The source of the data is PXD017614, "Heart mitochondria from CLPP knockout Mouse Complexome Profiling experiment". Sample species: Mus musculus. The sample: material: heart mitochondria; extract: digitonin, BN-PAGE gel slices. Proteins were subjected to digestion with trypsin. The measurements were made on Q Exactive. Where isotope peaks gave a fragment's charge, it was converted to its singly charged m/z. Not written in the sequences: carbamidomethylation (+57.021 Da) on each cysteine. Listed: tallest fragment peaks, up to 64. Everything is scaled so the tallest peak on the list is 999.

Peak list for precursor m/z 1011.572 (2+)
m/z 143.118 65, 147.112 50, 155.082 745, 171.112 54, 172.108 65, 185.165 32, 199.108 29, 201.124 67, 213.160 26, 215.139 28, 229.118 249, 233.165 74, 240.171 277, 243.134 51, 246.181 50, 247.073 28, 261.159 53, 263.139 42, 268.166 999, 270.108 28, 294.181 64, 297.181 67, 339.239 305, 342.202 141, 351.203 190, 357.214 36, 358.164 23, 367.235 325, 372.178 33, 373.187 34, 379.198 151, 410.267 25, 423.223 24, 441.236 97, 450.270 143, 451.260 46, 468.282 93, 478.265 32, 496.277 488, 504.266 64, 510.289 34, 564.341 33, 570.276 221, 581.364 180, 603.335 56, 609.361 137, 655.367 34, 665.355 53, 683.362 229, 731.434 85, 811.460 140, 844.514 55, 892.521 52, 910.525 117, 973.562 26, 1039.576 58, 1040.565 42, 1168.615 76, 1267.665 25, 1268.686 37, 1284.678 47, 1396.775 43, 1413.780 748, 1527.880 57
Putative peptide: PGIVELPTLEELKVEEVK (99%)
PTMs: none
Elemental formula: C92H156N20O30
Matched intensity: 76%
Cleavages seen: 12 of 17
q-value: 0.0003
Organism: Mus musculus
Neutral mass: 2021.129 Da
Residues the ladder does not order: P1-G2, P7-E10
Matched peaks:
  143.118 int GI-CO
  147.112 y1+
  155.082 b2+
  171.112 int GI
  185.165 int IV-CO
  199.108 int PT
  201.124 int VE-CO
  213.160 int IV
  215.139 int TL
  229.118 int VE
  240.171 a3+
  243.134 int EL
  246.181 y2+
  268.166 b3+
  339.239 a4+
  342.202 int IVE
  357.214 y3-H2O+
  358.164 int VEE
  367.235 b4+
  372.178 int LEE
  441.236 int ELPT
  468.282 a5+
  478.265 b5-H2O+
  496.277 b5+
  504.266 y4+
  570.276 int PTLEE
  581.364 a6+
  603.335 y5+
  609.361 b6+
  683.362 int PTLEEL
  731.434 y6+
  844.514 y7+
  973.562 y8+
  1413.780 y12+